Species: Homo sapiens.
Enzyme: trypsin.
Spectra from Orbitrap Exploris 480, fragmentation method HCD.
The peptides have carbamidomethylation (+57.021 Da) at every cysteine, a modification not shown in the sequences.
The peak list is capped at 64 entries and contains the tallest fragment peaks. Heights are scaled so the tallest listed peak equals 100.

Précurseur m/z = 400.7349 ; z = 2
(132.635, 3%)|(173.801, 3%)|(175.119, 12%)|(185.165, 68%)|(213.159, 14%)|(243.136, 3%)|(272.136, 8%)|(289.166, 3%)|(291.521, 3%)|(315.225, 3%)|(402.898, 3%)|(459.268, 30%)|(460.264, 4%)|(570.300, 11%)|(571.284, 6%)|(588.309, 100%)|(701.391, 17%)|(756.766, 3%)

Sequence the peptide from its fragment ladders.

The 2+ precursor ion, m/z 400.7349, has neutral mass 799.455 Da.

With water plus a proton (19.018) as the starting point, the y ladder from the C-terminus reads:
y1 175.119: +156.101 = R
y2 289.166: +114.047 = N
y4 459.268: +170.102 = maybe A + V, or G + L/I; order not shown
y5 588.309: +129.041 = E
y6 701.391: +113.082 = L/I
Delta (MH+ - last y): 99.07 = V

From these steps alone: VLE<170.102>NR. Mass does not tell L from I, so L stands for either.

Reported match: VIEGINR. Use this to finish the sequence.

GI weighs 170.106, for the gap of 170.102.
Total: 799.455 Da calculated, 799.455 Da from the precursor.

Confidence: 0.99
Peaks accounted for: y(1) (175.119) | a(2) (185.165) | b(2) (213.159) | internal IE (243.136) | y(2)-17 (272.136) | y(2) (289.166) | y(4) (459.268) | y(5)-18 (570.300) | y(5)-17 (571.284) | y(5) (588.309) | y(6) (701.391)